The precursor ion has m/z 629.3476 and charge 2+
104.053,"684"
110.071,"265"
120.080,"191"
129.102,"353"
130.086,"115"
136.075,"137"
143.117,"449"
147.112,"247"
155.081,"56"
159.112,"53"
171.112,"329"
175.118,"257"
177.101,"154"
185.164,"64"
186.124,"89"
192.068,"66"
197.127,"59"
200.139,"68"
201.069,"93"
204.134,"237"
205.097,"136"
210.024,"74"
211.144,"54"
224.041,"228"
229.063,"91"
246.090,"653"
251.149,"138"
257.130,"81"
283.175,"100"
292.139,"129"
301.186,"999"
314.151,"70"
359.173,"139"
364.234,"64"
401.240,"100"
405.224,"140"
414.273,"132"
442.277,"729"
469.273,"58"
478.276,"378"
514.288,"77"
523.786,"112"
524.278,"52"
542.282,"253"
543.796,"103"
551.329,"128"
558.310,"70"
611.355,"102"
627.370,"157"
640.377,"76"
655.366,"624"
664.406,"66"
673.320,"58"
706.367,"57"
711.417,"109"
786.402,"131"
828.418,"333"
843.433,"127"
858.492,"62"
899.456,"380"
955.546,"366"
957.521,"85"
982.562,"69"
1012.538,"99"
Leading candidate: GFAGTLASGIVHK (confidence 65%); alternatively other (confidence 35%)
Observed mass: 1256.681 Da
Identified fragments: 110.071 (H immonium); 120.080 (F immonium); 129.102 (y1-18); 130.086 (y1-17); 147.112 (y1); 177.101 (a2); 205.097 (b2); 640.377 (y6); 711.417 (y7); 982.562 (y10)

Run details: Digestion enzyme: trypsin. Acquisition was done on Q Exactive HF.